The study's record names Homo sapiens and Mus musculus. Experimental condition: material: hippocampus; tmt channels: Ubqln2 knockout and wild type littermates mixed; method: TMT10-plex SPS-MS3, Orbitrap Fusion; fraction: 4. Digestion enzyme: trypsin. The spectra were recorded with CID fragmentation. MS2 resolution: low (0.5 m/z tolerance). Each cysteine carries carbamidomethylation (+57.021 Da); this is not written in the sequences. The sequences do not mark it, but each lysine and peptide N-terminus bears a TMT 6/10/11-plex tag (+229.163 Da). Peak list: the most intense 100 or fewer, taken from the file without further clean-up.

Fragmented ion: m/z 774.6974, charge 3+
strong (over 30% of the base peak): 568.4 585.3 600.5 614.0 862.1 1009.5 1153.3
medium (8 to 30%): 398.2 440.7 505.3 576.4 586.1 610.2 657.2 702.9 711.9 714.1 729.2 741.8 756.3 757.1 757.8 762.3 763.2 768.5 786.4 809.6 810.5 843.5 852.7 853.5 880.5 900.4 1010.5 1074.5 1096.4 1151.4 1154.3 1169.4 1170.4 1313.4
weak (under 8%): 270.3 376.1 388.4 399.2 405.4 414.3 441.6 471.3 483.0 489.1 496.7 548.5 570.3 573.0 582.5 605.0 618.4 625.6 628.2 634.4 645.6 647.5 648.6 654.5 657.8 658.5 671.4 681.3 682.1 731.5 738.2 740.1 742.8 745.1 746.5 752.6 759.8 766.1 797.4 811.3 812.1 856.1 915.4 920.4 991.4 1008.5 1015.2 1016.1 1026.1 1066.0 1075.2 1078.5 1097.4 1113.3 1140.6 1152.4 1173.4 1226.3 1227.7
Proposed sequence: PAPDAQAESGPGDGGGEPDGGVR
How sure: 99%
PTMs: only the fixed ones | Chemical formula: C92[13C]4H149N28[15N]O38 | Calculated mass: 2321.0723 Da | Error: -0.8 ppm | Matched intensity: 56% | Cleavages seen: 14 of 22 | Observed mass: 2321.070 Da | Order not fixed by the main ion series: P1-A2, P3-D4, P11-D13, P18-V22
Annotated peaks:
  600.5 y6
  862.1 b17^2+
  585.3 y13^2+
  1009.5 b8
  1153.3 b10
  614.0 y14^2+
  900.4 y10
  809.6 b6
  702.9 b13-H2O^2+
  711.9 b13^2+
  398.2 b2
  843.5 y9
  786.4 y8
  1010.5 b8 isotope
  1169.4 y13
  729.2 y7
  1154.3 b10 isotope
  1074.5 b22^2+
  1096.4 b9
  810.5 b6 isotope
  610.2 b4
  757.8 y17^2+
  880.5 b7
  657.2 y15^2+
  1170.4 y13 isotope
  576.4 y13-H2O^2+
  1313.4 y15
  1097.4 b9 isotope
  681.3 b5
  399.2 b2 isotope
  1078.5 b9-H2O